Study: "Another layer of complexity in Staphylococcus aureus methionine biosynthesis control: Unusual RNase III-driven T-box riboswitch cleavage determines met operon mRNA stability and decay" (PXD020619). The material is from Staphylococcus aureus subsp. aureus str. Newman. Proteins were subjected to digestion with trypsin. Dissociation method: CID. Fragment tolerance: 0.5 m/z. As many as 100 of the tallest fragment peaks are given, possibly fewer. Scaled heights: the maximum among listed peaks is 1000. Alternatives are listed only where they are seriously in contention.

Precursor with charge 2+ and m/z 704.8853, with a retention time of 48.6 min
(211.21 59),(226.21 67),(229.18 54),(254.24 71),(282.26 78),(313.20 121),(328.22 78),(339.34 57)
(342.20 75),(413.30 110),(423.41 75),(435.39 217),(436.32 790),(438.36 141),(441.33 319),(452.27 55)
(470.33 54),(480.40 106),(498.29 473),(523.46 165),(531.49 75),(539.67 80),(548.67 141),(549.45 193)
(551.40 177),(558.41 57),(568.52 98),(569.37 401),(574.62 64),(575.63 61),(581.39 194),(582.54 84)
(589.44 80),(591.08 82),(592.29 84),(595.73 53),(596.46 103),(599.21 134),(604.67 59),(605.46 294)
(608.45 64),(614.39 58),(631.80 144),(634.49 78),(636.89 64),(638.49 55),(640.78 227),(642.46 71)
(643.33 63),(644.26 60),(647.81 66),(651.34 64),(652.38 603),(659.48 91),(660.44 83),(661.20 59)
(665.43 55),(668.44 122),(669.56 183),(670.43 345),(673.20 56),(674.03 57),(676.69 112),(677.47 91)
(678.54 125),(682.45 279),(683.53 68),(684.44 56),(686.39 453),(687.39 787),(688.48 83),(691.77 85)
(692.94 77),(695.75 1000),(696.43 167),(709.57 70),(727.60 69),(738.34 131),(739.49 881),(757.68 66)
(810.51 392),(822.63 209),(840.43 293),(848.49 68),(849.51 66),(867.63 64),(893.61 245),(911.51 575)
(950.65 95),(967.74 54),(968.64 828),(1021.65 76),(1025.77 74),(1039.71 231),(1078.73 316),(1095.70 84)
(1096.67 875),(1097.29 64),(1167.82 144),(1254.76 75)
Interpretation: GAAIGAGTAGLAGGAASK(+8) [secure, 99%]
PTMs: a heavy SILAC label on K18
Formula: C52[13C]6H101N17[15N]2O21
Error: -0.1 ppm
Explained intensity: 55%
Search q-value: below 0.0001
Protein's organism: Staphylococcus aureus
Annotated peaks:
- parent-H2O^2+, 695.75
- y9, 739.49
- y14, 1096.67
- y12, 968.64
- b9-H2O, 652.38
- y11 or b12, 911.51
- y6 or b7, 498.29
- y7, 569.37
- y10, 810.51
- b9, 670.43
- y5 or b6, 441.33
- y15^2+, 605.46
- b11, 840.43
- y8, 682.45
- y11-H2O or b12-H2O, 893.61
- y13, 1039.71
- b8-H2O, 581.39
- y7-H2O, 551.40
- b16, 1167.82
- b4 or y3, 313.20
- y17^2+, 676.69
- a6, 413.30
- b7-H2O or y6-H2O, 480.40
- b13-H2O or y12-H2O, 950.65
- b8-H2O isotope, 582.54
- y13-H2O, 1021.65
- a5, 342.20
- b17, 1254.76
- a9, 642.46
- b10-H2O, 709.57
- y8 isotope, 683.53
- y8-NH3, 665.43
- a7, 470.33